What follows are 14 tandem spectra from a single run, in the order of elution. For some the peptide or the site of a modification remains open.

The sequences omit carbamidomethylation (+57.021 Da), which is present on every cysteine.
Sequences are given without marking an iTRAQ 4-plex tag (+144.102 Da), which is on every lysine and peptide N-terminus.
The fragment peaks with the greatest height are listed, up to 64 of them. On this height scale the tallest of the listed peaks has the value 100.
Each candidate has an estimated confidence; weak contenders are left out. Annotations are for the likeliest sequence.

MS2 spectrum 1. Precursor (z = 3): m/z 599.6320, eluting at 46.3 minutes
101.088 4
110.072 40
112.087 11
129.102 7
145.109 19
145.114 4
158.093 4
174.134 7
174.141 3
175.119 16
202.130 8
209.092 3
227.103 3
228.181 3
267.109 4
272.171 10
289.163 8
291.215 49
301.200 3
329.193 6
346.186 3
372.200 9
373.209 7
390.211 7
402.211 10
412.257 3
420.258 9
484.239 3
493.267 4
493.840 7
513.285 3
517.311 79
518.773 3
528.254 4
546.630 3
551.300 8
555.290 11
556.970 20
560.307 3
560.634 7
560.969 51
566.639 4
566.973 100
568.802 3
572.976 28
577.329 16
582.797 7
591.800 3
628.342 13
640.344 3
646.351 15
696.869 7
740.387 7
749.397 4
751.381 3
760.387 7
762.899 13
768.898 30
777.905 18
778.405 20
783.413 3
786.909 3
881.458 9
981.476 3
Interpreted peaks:
y1 291.215
y2 420.258
y3 517.311
y4 646.351
y5 783.413
y8++ 577.329
b1 202.130
b2 289.163
b3 390.211
y4-H2O 628.342
y12-H3PO4++ 749.397
b3-H2O 372.200
b7-H3PO4++ 402.211
b10-H3PO4++ 591.800
a1 174.134
p-H3PO4+++ 566.973
int EP-H2O 209.092
int EP 227.103
int HE 267.109
immonium H 110.072
immonium R-NH3 112.087
tag ion 145.109
Candidate peptides:
#1 GSTSS[Phospho]TRLHEPEK [0.60]
#2 GSTS[Phospho]STRLHEPEK [0.30]
The peaks do not settle the modification site.

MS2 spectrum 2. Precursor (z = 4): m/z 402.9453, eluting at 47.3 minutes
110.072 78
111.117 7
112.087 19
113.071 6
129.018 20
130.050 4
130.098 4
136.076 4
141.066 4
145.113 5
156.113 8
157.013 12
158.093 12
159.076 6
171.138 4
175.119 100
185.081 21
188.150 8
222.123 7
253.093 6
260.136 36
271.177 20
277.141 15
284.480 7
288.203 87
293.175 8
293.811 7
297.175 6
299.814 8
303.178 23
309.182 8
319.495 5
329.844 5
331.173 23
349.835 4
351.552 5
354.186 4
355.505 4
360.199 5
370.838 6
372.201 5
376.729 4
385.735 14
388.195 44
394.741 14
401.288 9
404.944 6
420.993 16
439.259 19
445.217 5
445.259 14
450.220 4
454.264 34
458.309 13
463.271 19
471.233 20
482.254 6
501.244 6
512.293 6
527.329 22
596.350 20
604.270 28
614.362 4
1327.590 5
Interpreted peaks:
y1 175.119
y2 288.203
y3 401.288
y4 458.309
b1 260.136
b2 331.173
b3 388.195
b5 604.270
b7+++ 299.814
y1-NH3 158.093
y2-NH3 271.177
y5-H3PO4 527.329
y6-H3PO4 614.362
y7-H3PO4++ 385.735
y8-H3PO4++ 454.264
b4-H2O 471.233
a2 303.178
a3 360.199
int GT-H2O 141.066
int GT 159.076
int DH 253.093
immonium H 110.072
immonium R-NH3 112.087
Candidate peptides:
#1 DAGTDHRSS[Phospho]GIIR [0.65]
#2 DAGTDHRS[Phospho]SGIIR [0.30]
The peaks do not settle the modification site.
Source protein: Tight junction protein 1 (Tjp1, P39447)

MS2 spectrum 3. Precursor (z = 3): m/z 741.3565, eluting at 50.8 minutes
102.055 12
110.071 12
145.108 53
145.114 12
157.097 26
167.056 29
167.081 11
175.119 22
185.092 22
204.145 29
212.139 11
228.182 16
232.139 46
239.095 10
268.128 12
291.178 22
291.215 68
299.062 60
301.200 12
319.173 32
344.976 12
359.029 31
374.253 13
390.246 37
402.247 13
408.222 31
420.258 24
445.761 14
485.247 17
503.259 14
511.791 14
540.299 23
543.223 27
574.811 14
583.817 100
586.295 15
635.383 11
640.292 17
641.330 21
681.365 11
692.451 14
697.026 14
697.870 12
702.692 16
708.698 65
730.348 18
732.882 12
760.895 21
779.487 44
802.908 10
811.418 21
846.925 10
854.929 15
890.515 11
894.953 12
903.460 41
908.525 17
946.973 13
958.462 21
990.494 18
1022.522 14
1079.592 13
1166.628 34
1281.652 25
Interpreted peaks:
y1 291.215
y2 420.258
y3 692.451
y4 779.487
y4++ 390.246
y5 908.525
y6++ 511.791
y7 1079.592
y7++ 540.299
y8 1166.628
y8++ 583.817
y9 1281.652
y9++ 641.330
y10++ 697.870
b1 232.139
b2 319.173
b4 503.259
y2-H2O 402.247
y5-H2O 890.515
y5-H2O++ 445.761
y8-H2O++ 574.811
y12-H3PO4++ 760.895
y13-H3PO4++ 811.418
y14-H3PO4++ 854.929
y15-H3PO4++ 903.460
y16-H3PO4++ 946.973
b4-H2O 485.247
b5-H2O 586.295
b7-H3PO4 730.348
b9-H3PO4 958.462
a1 204.145
a2 291.178
p-H3PO4+++ 708.698
int SP-CO 157.097
int SP-H2O 167.081
int SP 185.092
immonium E 102.055
tag ion 145.108
Candidate peptides:
#1 SSPSTGS[Phospho]LDSGNESKEK [0.90]
#2 SSPST[Phospho]GSLDSGNESKEK [0.05]
The peaks do not settle the modification site.
Chemical formula: C79[13C]9H149N23[15N]3O38P
Calculated mass: 2221.0477 Da
Source protein: Arf-GAP with coiled-coil, ANK repeat and PH domain-containing protein 2 (Acap2, Q6ZQK5)
Residues whose order the peaks leave open: P3-S4, T5-S7

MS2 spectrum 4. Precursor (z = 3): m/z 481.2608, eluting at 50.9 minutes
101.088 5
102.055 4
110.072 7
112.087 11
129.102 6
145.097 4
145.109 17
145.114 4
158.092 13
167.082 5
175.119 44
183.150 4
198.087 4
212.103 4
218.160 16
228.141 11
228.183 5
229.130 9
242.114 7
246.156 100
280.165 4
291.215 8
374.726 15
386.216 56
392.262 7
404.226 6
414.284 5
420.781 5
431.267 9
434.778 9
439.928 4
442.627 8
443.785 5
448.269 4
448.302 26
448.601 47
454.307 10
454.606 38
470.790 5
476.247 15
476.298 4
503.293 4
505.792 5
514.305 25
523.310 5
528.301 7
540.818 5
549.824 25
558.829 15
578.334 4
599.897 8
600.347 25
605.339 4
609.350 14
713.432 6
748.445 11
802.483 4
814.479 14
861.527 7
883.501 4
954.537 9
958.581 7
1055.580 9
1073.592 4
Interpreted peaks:
y1 175.119
y4 476.247
y5 748.445
y5++ 374.726
y6 861.527
y6++ 431.267
y7 958.581
b1 246.156
y1-NH3 158.092
y2-NH3 229.130
y7-H2O++ 470.790
y8-H3PO4++ 514.305
b3-H3PO4 386.216
b6-H3PO4++ 434.778
b8-H3PO4++ 549.824
a1 218.160
p-H3PO4+++ 448.601
int KTE 503.293
int PLKTE 713.432
immonium E 102.055
immonium R-NH3 112.087
tag ion 145.109
Candidate peptides:
#1 TAS[Phospho]PLKTEAR [0.55]
#2 T[Phospho]ASPLKTEAR [0.45]
The peaks do not settle the modification site.
Source protein: Anillin (Anln, Q8K298)

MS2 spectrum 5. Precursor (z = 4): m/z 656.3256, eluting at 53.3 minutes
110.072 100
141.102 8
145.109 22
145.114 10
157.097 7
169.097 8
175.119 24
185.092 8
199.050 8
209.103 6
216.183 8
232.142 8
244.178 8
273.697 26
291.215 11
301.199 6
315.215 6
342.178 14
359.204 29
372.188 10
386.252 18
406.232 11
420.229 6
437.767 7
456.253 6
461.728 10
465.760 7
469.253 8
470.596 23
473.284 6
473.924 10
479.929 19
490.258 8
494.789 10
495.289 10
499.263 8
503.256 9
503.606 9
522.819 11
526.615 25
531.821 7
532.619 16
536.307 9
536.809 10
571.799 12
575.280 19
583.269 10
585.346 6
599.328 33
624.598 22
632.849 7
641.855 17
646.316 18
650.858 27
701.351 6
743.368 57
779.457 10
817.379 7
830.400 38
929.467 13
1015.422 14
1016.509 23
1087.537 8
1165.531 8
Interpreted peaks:
y1 175.119
y3 359.204
y5 575.280
y6 646.316
y7 743.368
y7++ 372.188
y8 830.400
y9 929.467
y10 1016.509
y11 1087.537
b1 244.178
b2 315.215
b3 386.252
b4 473.284
y3-NH3 342.178
b6-H3PO4 599.328
b12-H3PO4++ 650.858
a1 216.183
int PA-CO 141.102
int SP-CO 157.097
int PA 169.097
int SP 185.092
int HA 209.103
immonium H 110.072
tag ion 145.109
Candidate peptides:
#1 VAASGS[Phospho]PGKSSTHASVSPASEPSR [0.75]
#2 VAASGSPGKSS[Phospho]THASVSPASEPSR [0.10]
#3 VAASGSPGKSST[Phospho]HASVSPASEPSR [0.05]
#4 VAASGSPGKS[Phospho]STHASVSPASEPSR [0.05]
The peaks do not settle the modification site.
Source protein: Zinc finger CCCH-type antiviral protein 1 (Zc3hav1, Q3UPF5)

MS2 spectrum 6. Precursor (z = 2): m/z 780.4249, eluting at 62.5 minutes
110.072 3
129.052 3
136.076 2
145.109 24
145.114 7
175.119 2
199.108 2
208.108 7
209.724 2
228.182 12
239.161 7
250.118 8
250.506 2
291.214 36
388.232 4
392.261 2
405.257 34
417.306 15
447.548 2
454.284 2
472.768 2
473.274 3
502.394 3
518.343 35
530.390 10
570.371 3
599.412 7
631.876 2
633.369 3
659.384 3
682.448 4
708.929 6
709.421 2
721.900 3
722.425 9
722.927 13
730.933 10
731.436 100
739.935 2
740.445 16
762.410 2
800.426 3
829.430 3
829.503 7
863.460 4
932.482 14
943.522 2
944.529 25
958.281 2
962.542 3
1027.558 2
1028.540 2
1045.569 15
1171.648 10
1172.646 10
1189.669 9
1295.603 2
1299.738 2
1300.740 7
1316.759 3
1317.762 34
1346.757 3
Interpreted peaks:
y1 291.214
y2 405.257
y3 518.343
y4 633.369
y5 762.410
y6 863.460
b1 417.306
b2 530.390
y2-NH3 388.232
y7-H3PO4 932.482
y8-H3PO4 1045.569
b3-H3PO4 599.412
b5-H3PO4 829.503
b6-H3PO4 944.529
b6-H3PO4++ 472.768
b8-H3PO4 1171.648
a2 502.394
p-H3PO4++ 731.436
tag ion 145.109
b8-H3PO4 13C 1172.646
Candidate peptides:
#1 KIS[Phospho]TEDINK [0.98]
Chemical formula: C56[13C]9H115N15[15N]3O23P
Calculated mass: 1558.8333 Da
Source protein: Cyclin-dependent kinase 16 (Cdk16, Q04735)
Residues whose order the peaks leave open: none

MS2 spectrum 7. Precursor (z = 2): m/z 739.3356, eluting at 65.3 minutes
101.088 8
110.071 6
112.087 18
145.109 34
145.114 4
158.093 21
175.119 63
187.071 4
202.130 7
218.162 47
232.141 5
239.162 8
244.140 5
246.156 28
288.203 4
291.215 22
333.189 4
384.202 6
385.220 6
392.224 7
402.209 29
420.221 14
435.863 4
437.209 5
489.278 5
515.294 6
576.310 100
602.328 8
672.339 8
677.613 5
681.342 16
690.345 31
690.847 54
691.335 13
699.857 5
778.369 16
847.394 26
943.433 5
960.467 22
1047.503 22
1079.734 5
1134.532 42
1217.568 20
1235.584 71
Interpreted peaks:
y1 175.119
y2 288.203
y4 489.278
y5 576.310
y6 691.335
y7 778.369
b1 246.156
b2 333.189
b3 420.221
y1-NH3 158.093
y3-NH3 385.220
y8-H3PO4 847.394
y9-H3PO4 960.467
y10-H3PO4 1047.503
y11-H3PO4 1134.532
b3-H2O 402.209
b4-H2O 515.294
b5-H3PO4 602.328
a1 218.162
a3 392.224
p-H3PO4++ 690.345
immonium R-NH3 112.087
tag ion 145.109
Candidate peptides:
#1 TSSLS[Phospho]SDSSNLR [0.95]
Chemical formula: C52[13C]3H97N17[15N]O27P
Calculated mass: 1476.6579 Da
Source protein: Dysbindin domain-containing protein 2 (Dbndd2, Q9CRD4)
Residues whose order the peaks leave open: L4-S5, S9-N10

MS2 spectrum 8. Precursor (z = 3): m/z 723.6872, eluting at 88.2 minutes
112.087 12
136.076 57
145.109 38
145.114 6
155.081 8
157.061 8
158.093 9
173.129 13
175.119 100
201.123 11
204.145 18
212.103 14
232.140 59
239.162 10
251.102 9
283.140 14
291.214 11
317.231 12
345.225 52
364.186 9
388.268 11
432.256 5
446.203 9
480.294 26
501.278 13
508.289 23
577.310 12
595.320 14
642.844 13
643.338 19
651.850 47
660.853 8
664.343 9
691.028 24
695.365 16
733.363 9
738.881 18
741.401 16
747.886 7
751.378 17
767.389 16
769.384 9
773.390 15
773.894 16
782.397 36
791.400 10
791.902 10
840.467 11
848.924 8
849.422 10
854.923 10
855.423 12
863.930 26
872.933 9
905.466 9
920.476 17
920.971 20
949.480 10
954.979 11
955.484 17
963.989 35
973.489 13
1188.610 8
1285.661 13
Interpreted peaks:
y1 175.119
y4 432.256
b1 232.140
b2 345.225
b3 508.289
b4 595.320
b6 769.384
y1-NH3 158.093
y5-H3PO4 501.278
y13-H3PO4++ 651.850
y14-H3PO4++ 695.365
y15-H3PO4++ 738.881
y16-H3PO4++ 782.397
y18-H3PO4++ 920.476
b4-H2O 577.310
b5-H2O 664.343
b6-H2O 751.378
b16-H3PO4++ 863.930
a1 204.145
a2 317.231
a3 480.294
p-H3PO4+++ 691.028
int PG 155.081
int VT-CO 173.129
int VT 201.123
int PGG 212.103
int YS 251.102
int PGGA 283.140
int LYS 364.186
int PGGAY 446.203
immonium R-NH3 112.087
immonium Y 136.076
tag ion 145.109
y18-H3PO4++ 13C 920.971
Candidate peptides:
#1 SLYSSSPGGAYVTRS[Phospho]SAVR [0.60]
#2 SLYSSSPGGAYVTRSS[Phospho]AVR [0.30]
#3 SLYSSSPGGAYVT[Phospho]RSSAVR [0.10]
The peaks do not settle the modification site.
Source protein: Vimentin (Vim, P20152)

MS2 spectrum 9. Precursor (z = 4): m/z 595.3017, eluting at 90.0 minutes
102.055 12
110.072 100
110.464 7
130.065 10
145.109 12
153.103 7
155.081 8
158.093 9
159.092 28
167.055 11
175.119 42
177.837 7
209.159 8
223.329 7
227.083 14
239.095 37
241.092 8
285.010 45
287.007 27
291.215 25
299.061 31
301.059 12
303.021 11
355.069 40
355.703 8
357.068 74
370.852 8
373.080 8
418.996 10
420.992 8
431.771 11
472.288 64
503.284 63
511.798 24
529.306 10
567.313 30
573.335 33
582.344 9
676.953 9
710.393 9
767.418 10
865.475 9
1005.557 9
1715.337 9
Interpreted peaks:
y1 175.119
y4 472.288
y5 573.335
y6 710.393
y6++ 355.703
y7 767.418
b1++ 209.159
b6 1005.557
b6++ 503.284
b7++ 567.313
y1-NH3 158.093
int PG 155.081
immonium E 102.055
immonium H 110.072
immonium W 159.092
tag ion 145.109
Candidate peptides:
#1 KLSSWDQAET[Phospho]PGHTPSLR [0.90]
Chemical formula: C95[13C]6H161N28[15N]2O34P
Calculated mass: 2377.1671 Da
Source protein: Splicing factor 3B subunit 1 (Sf3b1, Q99NB9)
Residues whose order the peaks leave open: L2-D6, A8-P11, P15-L17

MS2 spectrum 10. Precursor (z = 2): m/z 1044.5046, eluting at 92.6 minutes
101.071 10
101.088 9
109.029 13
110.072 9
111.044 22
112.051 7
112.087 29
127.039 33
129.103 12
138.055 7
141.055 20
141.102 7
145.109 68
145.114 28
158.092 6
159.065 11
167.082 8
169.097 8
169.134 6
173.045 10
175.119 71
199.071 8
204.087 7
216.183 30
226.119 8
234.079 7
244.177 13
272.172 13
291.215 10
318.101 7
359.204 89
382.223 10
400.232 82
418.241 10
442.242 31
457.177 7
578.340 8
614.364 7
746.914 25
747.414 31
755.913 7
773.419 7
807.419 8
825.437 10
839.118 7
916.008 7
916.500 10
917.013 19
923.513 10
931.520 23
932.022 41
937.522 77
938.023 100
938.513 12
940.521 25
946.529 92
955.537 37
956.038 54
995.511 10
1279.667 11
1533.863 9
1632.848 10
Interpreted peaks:
y1 175.119
y3 359.204
b1 244.177
b6 807.419
y1-NH3 158.092
y4-H3PO4 442.242
y13-H3PO4++ 746.914
b3-H3PO4 400.232
a1 216.183
p-H3PO4++ 995.511
immonium Q 101.071
immonium R-NH3 112.087
tag ion 145.109
y13-H3PO4++ 13C 747.414
Candidate peptides:
#1 VSS[Phospho]PVLETVQQRT[Phospho]PSR [0.65]
#2 VSSPVLET[Phospho]VQQRT[Phospho]PSR [0.15]
The peaks do not settle the modification site.
Source protein: Serine/arginine repetitive matrix protein 2 (Srrm2, Q8BTI8)

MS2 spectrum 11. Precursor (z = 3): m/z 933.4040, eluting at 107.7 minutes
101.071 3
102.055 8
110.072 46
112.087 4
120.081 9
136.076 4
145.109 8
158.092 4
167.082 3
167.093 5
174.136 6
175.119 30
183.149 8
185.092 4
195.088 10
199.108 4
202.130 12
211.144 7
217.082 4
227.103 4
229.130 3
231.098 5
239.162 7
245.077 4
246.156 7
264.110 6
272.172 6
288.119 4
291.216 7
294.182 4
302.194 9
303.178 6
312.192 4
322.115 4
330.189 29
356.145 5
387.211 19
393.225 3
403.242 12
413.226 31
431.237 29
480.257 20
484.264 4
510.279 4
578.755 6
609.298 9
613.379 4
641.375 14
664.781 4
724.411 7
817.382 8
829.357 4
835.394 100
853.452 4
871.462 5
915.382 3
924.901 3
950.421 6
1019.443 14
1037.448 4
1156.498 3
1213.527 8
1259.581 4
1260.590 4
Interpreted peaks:
y1 175.119
y2 246.156
y3 393.225
y4 480.257
y5 609.298
y7 835.394
y8 950.421
b1 202.130
b2 330.189
b3 431.237
b5 641.375
b7 871.462
b11 1259.581
y1-NH3 158.092
y2-NH3 229.130
y7-H2O 817.382
y9-H3PO4 1019.443
y10-H3PO4 1156.498
y10-H3PO4++ 578.755
y11-H3PO4 1213.527
y12-H3PO4++ 664.781
y17-H3PO4++ 915.382
b3-H2O 413.226
b4-H2O 510.279
b6-H2O 724.411
b7-H2O 853.452
a1 174.136
a2 302.194
a3 403.242
a5 613.379
int GH-CO 167.093
int PL-CO 183.149
int GH 195.088
int TP 199.108
int PL 211.144
int SE 217.082
int PE 227.103
int TE 231.098
int ED 245.077
int TEG 288.119
int TPL-H2O 294.182
int TPL 312.192
int PEE 356.145
immonium Q 101.071
immonium E 102.055
immonium H 110.072
immonium R-NH3 112.087
immonium F 120.081
tag ion 145.109
b11 13C 1260.590
Candidate peptides:
#1 GQTPLTEGSEDLDGHS[Phospho]DPEESFAR [0.99]
Chemical formula: C110[13C]3H173N31[15N]O49P
Calculated mass: 2797.1838 Da
Source protein: Reticulophagy regulator 3 (Retreg3, Q9CQV4)
Residues whose order the peaks leave open: P4-L5, T6-E7, G8-D11, L12-S16, P18-E19

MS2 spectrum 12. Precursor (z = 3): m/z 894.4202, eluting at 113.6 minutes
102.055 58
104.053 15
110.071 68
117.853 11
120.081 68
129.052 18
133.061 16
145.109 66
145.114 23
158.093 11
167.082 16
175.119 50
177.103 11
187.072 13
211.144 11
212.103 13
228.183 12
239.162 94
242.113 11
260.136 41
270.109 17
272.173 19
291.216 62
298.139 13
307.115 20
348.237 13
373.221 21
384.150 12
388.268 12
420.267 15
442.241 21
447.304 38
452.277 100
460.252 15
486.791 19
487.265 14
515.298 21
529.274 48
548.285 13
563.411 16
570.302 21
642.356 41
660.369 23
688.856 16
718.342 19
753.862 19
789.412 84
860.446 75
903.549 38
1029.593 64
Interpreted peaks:
y1 291.216
y2 563.411
y5 903.549
y5++ 452.277
b1 260.136
b2 373.221
b3 460.252
b5 660.369
b6 789.412
b7 860.446
y6-H3PO4++ 486.791
y7-H3PO4 1029.593
y7-H3PO4++ 515.298
b3-H2O 442.241
b4-H2O 529.274
b5-H2O 642.356
immonium E 102.055
immonium M 104.053
tag ion 145.109
Candidate peptides:
#1 DLSSLEAM[Oxidation]SEMEAGS[Phospho]PENKK [0.99]
Chemical formula: C99[13C]9H182N26[15N]3O43PS2
Calculated mass: 2680.2338 Da
Source protein: Terminal uridylyltransferase 7 (Tut7, Q5BLK4)
Residues whose order the peaks leave open: S4-L5, M8-S15, P16-N18

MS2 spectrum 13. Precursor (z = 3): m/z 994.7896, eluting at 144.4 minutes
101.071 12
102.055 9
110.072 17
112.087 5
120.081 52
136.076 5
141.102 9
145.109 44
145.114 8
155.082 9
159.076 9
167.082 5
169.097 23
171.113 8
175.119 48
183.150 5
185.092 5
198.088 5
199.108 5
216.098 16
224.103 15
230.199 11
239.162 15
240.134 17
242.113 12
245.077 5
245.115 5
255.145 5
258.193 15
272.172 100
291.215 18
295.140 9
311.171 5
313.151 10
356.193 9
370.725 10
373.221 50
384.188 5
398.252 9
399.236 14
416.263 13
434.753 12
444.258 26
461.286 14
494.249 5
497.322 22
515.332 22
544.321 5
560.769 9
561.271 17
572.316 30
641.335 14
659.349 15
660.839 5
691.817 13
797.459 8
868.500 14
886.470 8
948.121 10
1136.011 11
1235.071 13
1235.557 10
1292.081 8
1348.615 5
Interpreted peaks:
y1 175.119
y2 272.172
b1 258.193
b2 373.221
b3 444.258
b4 572.316
b5 659.349
b7 886.470
y2-NH3 255.145
b5-H2O 641.335
a1 230.199
a3 416.263
a4 544.321
int QS-H2O 198.088
int QS 216.098
int ED 245.077
immonium Q 101.071
immonium E 102.055
immonium R-NH3 112.087
immonium F 120.081
immonium Y 136.076
tag ion 145.109
Candidate peptides:
#1 LDAQSLNLSQEDFDRYMSGQTS[Phospho]PR [0.45]
#2 LDAQSLNLS[Phospho]QEDFDRYMSGQTSPR [0.15]
#3 LDAQSLNLSQEDFDRY[Phospho]MSGQTSPR [0.10]
#4 LDAQSLNLSQEDFDRYMS[Phospho]GQTSPR [0.10]
The peaks do not settle the modification site.
Source protein: Rab5 GDP/GTP exchange factor (Rabgef1, Q9JM13)

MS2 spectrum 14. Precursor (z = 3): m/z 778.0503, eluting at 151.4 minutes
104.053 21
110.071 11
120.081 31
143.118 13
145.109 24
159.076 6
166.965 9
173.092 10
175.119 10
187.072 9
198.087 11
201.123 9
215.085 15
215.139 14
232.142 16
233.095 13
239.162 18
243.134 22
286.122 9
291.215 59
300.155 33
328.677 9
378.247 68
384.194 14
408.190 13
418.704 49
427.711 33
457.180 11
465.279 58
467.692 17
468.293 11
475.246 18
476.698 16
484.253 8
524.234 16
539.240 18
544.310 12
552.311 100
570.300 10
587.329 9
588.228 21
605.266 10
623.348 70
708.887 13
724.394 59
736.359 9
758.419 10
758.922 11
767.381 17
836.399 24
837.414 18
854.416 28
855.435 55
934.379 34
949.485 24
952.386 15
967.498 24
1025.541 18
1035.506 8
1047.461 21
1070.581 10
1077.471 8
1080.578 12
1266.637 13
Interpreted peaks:
y1 291.215
y2 378.247
y3 465.279
y4 552.311
y5 623.348
y6 724.394
y7 855.435
y9 1025.541
b1 232.142
b5 570.300
b8 952.386
b7-H3PO4 767.381
b8-H3PO4 854.416
b8-H2O 934.379
b9-H3PO4 967.498
b9-H2O 1047.461
b10-H3PO4 1080.578
b12-H3PO4 1266.637
int AS 159.076
int TA 173.092
int EG 187.072
int SL 201.123
int MT-H2O 215.085
int LE-CO 215.139
int MT 233.095
int LE 243.134
int LEG 300.155
immonium M 104.053
tag ion 145.109
Candidate peptides:
#1 SPPSGS[Phospho]QSLLEGIMTASSSK [0.95]
Chemical formula: C89[13C]6H163N24[15N]2O37PS
Calculated mass: 2331.1273 Da
Source protein: 182 kDa tankyrase-1-binding protein (Tnks1bp1, P58871)
Residues whose order the peaks leave open: P2-G5, S6-S8, L9-E11, G12-I13

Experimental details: Derived from Mus musculus. The study asks how type I interferon (IFN-α) changes protein phosphorylation in the brain. Primary mouse microglia and astrocytes were treated with IFN-α for 0, 5, 15 and 30 min, and cerebella of transgenic GIFN39 mice with brain-targeted IFN-α production were compared with wild-type mice. Conditions were multiplexed with isobaric labels, and peptides were split into phospho-enriched and non-phosphorylated populations with HILIC fractionation. The sample: material: primary astrocytes; extract: singly phosphorylated peptides; fraction: 2. The digest was prepared with trypsin. Instrument used: Q Exactive.